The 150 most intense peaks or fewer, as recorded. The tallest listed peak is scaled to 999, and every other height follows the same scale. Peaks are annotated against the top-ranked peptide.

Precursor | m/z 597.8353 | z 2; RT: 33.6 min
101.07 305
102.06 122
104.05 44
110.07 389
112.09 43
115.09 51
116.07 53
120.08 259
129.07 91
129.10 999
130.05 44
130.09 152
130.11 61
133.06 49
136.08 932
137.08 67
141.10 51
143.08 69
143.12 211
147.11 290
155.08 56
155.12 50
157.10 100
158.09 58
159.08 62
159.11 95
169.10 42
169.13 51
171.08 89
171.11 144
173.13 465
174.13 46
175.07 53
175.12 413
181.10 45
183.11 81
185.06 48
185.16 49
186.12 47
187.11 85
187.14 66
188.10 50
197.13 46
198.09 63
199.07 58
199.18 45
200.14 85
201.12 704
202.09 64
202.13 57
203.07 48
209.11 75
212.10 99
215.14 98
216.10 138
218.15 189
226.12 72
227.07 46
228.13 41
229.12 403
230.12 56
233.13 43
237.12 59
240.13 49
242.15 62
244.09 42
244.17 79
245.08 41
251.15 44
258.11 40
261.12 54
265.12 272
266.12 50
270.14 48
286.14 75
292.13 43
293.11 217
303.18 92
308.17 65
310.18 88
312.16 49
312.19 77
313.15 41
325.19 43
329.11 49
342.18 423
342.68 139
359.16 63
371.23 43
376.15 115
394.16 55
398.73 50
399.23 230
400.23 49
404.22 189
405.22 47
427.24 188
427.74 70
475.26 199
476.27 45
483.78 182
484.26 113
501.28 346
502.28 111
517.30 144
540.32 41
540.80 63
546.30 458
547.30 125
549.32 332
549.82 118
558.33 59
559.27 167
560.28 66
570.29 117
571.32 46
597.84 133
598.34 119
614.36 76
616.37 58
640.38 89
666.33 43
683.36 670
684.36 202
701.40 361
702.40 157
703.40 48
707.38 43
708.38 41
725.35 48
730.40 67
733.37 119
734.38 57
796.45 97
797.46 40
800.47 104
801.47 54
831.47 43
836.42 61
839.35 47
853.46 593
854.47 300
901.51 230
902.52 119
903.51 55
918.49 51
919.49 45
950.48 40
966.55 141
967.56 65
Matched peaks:
m/z 175.12: y1 +R
m/z 303.18: y2 +Q
m/z 475.26: y4 +AT
m/z 546.30: y5 +A
m/z 683.36: y6 +H
m/z 342.18: y6++
m/z 796.45: y7 +I
m/z 398.73: y7++
m/z 853.46: y8 +G
m/z 427.24: y8++
m/z 966.55: y9 +I
m/z 483.78: y9++
m/z 540.32: y10++ +L
m/z 229.12: b2 +DL
m/z 399.23: b4 +IG
m/z 325.19: b6++ +IH
m/z 158.09: y1-NH3
m/z 666.33: y6-NH3
m/z 201.12: a2
m/z 371.23: a4
m/z 597.84: precursor++
m/z 308.17: internal GIH
m/z 101.07: imm. Q
m/z 110.07: imm. H
m/z 112.09: imm. R-NH3
m/z 202.13: a2 iso1
m/z 342.68: y6++ iso1
m/z 400.23: b4 iso1
m/z 427.74: y8++ iso1
m/z 476.27: y4 iso1
m/z 547.30: y5 iso1
m/z 598.34: precursor++ iso1
m/z 684.36: y6 iso1
m/z 854.47: y8 iso1
m/z 967.56: y9 iso1
Best match: DLIGIHAATQR 99%
Mods: none
Formula: C51H87N17O16
Mass error: +3.7 ppm
Intensity explained: 37%
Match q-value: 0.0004
Observed mass: 1193.656 Da

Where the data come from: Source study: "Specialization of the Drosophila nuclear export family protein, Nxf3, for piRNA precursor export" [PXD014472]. The specimen is from Drosophila melanogaster. Conditions of this sample: strain: w1118; material: ovary; genotype: wild type (control); time: 3-5 days old; treatment: Nxf3 immunoprecipitation; extract: anti-Nxf3 immunoprecipitate, on-bead trypsin digest. Enzyme: trypsin. These are HCD spectra acquired on Q Exactive HF.